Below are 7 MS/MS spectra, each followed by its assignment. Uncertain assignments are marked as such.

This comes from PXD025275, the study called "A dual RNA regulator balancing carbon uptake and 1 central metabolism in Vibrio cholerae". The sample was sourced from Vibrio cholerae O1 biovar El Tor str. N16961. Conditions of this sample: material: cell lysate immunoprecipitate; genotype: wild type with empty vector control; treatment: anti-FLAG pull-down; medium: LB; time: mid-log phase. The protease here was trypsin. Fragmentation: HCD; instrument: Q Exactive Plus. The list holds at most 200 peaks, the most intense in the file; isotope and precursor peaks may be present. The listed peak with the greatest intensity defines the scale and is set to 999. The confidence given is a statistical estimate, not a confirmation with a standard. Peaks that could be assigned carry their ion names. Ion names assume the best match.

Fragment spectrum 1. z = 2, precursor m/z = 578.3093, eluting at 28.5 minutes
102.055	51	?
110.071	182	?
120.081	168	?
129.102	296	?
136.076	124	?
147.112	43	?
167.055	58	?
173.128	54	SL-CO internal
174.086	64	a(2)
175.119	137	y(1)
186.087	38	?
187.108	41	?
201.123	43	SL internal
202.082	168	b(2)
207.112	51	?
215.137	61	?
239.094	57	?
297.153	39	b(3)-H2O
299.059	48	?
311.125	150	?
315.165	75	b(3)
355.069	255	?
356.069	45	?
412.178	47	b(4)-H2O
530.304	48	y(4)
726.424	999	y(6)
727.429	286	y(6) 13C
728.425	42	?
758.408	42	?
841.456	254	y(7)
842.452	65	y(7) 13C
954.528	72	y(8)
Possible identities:
1) NSLDPVQINR (very high)
Modifications: none | Matched intensity: 57% | Protein's organism: Vibrio cholerae

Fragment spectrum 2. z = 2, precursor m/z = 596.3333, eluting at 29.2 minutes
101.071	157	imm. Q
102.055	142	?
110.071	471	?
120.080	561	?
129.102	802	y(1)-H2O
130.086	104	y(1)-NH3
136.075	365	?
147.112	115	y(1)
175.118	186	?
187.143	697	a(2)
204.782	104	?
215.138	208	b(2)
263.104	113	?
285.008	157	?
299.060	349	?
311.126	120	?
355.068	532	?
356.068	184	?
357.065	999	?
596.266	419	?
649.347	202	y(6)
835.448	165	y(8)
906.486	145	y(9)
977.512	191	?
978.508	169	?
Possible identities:
1) TLAASVLSQSSK (high)
Modifications: none | Matched intensity: 34% | Protein's organism: Vibrio cholerae

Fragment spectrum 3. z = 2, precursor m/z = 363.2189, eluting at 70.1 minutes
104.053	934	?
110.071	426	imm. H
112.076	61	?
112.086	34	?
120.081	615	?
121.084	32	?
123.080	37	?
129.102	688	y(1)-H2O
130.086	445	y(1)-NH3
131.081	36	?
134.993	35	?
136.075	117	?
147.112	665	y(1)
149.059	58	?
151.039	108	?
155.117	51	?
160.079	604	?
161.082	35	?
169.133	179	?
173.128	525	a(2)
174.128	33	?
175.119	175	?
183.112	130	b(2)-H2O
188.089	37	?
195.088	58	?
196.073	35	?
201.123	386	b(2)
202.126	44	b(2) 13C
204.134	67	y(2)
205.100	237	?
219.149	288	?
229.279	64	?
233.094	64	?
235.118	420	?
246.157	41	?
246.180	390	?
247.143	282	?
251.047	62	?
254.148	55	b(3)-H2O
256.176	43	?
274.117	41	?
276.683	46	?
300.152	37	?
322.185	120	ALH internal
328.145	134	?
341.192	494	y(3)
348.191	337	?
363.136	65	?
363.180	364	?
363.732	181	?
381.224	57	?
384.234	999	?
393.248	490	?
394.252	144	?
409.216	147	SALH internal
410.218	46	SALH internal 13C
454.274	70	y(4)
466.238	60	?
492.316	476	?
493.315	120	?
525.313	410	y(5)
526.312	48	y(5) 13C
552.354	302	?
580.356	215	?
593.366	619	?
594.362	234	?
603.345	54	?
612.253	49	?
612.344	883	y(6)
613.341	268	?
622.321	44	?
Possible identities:
1) LSALHGK (very high)
Modifications: none | Matched intensity: 35% | Protein's organism: Vibrio cholerae

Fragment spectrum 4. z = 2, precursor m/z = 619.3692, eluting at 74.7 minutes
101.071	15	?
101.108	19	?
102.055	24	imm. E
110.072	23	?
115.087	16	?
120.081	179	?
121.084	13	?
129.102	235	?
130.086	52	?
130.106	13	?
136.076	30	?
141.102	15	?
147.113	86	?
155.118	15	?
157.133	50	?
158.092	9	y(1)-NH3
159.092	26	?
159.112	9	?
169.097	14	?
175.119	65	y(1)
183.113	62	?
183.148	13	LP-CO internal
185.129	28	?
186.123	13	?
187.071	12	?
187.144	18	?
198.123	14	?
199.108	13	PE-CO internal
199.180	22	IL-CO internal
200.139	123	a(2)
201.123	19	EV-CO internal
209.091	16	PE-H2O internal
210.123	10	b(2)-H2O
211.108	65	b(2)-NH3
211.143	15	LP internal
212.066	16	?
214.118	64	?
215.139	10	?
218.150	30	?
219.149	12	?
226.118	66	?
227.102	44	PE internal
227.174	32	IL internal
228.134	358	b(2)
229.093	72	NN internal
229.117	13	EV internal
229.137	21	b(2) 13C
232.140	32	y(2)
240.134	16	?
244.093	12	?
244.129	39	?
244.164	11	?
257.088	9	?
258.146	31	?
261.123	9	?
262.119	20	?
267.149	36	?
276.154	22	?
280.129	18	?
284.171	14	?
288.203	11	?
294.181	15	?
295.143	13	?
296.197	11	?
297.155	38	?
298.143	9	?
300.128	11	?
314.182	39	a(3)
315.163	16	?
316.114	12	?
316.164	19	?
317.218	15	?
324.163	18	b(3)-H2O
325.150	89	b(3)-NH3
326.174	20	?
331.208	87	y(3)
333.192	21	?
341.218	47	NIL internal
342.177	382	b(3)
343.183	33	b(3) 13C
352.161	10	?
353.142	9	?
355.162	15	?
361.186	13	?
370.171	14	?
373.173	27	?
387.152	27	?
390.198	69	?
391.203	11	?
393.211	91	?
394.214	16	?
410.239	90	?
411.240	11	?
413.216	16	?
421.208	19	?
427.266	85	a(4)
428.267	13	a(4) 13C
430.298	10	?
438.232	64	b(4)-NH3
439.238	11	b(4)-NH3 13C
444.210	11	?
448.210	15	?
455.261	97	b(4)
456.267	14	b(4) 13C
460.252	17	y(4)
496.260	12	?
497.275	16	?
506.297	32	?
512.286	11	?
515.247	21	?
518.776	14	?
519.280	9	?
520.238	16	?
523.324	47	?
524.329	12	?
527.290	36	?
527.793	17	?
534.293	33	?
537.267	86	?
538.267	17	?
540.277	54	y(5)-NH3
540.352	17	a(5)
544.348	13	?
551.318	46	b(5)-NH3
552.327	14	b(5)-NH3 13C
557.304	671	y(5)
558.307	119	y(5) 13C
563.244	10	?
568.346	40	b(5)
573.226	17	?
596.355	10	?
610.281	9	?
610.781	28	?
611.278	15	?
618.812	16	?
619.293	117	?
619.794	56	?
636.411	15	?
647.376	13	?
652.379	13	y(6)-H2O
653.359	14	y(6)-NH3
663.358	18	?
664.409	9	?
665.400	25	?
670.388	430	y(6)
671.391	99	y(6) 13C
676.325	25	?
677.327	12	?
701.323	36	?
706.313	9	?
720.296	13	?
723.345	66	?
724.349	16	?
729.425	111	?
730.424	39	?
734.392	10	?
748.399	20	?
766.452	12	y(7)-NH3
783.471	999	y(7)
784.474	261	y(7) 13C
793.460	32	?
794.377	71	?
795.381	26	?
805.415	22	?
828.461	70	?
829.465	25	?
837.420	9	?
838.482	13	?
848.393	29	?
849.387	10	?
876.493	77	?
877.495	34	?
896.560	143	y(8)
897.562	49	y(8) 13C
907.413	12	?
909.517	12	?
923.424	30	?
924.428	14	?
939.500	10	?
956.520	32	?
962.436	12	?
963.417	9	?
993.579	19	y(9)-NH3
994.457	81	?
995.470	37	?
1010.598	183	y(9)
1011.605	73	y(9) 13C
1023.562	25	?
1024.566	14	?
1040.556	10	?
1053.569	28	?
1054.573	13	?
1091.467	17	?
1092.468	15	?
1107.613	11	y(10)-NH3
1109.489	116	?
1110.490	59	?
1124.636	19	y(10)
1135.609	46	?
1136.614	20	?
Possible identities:
1) LNNILLPEVGR (very high)
Modifications: none | Matched intensity: 55% | Protein's organism: Vibrio cholerae

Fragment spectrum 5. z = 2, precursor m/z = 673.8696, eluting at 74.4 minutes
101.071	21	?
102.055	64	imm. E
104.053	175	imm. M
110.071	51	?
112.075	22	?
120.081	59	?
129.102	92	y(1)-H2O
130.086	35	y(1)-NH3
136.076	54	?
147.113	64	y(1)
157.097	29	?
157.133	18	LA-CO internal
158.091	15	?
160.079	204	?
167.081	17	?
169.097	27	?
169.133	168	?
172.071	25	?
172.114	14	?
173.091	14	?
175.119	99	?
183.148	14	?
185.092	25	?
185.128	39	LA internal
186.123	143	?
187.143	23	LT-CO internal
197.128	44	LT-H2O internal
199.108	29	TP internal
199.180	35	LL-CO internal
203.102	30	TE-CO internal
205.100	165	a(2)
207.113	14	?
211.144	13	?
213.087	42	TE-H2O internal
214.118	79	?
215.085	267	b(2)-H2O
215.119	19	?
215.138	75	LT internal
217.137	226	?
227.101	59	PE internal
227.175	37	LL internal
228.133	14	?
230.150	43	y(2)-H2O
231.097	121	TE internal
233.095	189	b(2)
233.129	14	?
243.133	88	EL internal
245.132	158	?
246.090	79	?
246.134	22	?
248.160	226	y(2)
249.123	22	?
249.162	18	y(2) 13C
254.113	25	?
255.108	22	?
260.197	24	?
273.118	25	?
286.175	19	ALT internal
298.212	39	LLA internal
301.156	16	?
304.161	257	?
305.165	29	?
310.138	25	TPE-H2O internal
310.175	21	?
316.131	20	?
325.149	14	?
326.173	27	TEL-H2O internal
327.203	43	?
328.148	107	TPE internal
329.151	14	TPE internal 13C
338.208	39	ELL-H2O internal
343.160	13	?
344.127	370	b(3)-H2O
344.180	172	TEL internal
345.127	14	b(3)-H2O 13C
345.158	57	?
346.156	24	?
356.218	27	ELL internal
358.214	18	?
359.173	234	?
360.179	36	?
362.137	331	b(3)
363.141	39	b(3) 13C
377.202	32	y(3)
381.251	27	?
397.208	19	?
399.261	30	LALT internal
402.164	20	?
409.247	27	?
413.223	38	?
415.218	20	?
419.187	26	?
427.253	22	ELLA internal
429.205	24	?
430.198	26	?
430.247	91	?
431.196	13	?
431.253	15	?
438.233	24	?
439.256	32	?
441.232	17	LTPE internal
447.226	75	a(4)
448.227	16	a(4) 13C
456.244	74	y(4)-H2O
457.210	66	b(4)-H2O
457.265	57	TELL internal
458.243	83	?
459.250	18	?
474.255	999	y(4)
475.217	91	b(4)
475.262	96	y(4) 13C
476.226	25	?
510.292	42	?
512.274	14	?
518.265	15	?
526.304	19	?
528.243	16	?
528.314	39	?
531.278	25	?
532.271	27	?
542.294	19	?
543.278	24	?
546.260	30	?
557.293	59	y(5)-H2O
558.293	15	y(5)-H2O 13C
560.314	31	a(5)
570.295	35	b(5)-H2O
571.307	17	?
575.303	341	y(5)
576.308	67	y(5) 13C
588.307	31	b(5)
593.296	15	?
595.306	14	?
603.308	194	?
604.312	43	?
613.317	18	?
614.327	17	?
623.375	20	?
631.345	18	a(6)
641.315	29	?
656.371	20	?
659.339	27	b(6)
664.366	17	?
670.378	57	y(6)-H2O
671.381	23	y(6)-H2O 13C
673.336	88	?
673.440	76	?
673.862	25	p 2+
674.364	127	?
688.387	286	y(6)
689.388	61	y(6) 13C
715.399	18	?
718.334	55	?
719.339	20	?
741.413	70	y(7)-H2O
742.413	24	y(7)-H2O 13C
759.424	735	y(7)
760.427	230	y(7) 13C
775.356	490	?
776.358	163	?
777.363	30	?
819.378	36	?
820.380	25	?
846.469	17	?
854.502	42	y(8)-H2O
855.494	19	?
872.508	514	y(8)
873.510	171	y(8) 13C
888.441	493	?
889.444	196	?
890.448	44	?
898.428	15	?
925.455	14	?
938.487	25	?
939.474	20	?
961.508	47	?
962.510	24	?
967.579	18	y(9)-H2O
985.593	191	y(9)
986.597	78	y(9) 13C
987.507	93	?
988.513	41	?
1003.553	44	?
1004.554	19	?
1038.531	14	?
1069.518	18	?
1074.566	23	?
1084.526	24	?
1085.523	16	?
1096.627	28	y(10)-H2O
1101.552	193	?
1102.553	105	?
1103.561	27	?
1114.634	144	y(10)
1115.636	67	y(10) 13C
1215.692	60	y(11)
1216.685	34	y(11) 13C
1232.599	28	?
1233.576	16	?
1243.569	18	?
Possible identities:
1) MTELLALTPETK (very high)
Modifications: none | Matched intensity: 56% | Protein's organism: Vibrio cholerae

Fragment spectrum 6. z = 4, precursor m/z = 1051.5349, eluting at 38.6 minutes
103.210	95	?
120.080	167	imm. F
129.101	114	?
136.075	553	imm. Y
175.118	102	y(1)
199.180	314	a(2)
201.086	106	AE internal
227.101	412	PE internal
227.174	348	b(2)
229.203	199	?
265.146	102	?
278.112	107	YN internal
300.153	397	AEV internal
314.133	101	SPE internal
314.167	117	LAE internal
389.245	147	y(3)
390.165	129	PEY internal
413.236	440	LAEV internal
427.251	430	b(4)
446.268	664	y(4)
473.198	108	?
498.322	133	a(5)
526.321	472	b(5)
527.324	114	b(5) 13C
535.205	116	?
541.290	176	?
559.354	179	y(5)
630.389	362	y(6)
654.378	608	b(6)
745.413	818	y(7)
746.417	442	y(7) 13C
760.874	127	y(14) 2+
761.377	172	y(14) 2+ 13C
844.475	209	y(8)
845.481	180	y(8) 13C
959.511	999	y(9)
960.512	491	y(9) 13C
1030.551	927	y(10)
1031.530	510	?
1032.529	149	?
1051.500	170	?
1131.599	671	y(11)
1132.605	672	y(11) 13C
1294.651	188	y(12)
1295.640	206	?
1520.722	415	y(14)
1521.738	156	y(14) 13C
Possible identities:
1) ILAEVQPDEVYNLGAQSHVAVSFQSPEYTADVDAIGTLR (high)
Modifications: none | Matched intensity: 87% | Protein's organism: Vibrio cholerae

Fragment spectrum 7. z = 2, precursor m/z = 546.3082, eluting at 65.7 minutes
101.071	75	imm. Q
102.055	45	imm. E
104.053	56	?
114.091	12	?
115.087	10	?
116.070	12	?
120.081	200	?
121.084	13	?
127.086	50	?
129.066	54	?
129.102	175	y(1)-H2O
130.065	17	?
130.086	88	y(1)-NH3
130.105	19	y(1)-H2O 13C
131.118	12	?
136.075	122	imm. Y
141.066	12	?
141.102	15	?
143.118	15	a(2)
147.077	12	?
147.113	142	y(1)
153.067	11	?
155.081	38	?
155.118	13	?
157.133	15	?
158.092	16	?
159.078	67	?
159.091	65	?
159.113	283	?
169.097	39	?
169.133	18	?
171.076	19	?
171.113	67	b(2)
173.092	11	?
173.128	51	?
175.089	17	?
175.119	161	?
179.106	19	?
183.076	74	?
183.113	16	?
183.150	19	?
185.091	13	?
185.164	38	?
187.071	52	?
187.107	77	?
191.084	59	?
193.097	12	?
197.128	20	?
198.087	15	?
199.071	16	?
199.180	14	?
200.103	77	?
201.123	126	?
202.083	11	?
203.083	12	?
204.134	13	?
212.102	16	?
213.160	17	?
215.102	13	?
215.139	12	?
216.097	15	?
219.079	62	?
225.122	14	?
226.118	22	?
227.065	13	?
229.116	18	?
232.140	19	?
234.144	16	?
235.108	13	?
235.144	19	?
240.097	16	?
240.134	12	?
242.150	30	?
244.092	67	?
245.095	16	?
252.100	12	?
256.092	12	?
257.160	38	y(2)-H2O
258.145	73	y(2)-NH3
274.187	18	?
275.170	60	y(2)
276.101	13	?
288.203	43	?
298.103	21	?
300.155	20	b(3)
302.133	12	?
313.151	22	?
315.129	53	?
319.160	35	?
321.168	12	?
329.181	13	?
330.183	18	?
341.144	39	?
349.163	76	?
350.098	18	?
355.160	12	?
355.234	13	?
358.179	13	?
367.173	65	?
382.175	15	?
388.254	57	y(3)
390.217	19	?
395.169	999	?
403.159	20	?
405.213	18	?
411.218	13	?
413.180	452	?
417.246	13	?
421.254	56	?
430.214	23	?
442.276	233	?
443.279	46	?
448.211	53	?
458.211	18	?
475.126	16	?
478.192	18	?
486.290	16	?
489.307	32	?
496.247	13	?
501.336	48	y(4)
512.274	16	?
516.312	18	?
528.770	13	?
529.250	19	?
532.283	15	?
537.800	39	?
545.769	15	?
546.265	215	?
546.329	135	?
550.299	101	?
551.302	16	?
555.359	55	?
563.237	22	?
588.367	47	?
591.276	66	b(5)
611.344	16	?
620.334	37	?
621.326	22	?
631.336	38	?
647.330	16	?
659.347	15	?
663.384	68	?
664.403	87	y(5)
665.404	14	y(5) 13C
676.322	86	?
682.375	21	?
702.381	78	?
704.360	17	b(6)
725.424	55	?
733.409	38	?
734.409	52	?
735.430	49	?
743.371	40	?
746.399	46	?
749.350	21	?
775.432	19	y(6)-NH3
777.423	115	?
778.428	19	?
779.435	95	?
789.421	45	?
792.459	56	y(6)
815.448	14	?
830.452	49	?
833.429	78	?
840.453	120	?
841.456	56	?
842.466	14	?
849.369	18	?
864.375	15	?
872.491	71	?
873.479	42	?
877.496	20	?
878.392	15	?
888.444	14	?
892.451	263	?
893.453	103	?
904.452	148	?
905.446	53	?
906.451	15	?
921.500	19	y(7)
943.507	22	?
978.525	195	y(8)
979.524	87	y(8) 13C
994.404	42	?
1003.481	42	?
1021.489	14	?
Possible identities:
1) IGEQYLIQK (low)
2) IGEQYLLQK (low)
The sequence fits with Ile and with Leu.